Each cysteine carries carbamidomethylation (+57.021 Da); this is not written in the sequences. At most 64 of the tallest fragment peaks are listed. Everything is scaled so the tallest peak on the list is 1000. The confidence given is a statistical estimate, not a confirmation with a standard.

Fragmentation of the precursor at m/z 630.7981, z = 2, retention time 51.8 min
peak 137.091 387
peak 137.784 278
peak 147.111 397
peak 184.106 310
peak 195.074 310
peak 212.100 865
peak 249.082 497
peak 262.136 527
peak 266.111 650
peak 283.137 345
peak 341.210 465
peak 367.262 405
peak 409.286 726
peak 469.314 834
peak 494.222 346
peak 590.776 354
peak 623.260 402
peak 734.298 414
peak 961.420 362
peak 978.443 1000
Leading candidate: NPANLQETMDK
Confidence: 99%
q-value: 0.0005
Residues the ladder does not order: N1-P2, N4-Q6, T8-M9
Assigned peaks:
  147.111 y1+
  184.106 a2+
  195.074 b2-NH3+
  212.100 b2+
  262.136 y2+
  266.111 b3-NH3+
  283.137 b3+
  494.222 y4+
  623.260 y5+
  734.298 y6-NH3+
  961.420 y8-NH3+
  978.443 y8+

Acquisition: RNA-centric pull-down of plant proteins with RNA fragment baits; proteomic LC-MS/MS on an Orbitrap Exploris 480. The sample: organism: Nicotiana benthamiana. The protease here was trypsin. MS/MS on Orbitrap Exploris 480, fragmentation by HCD.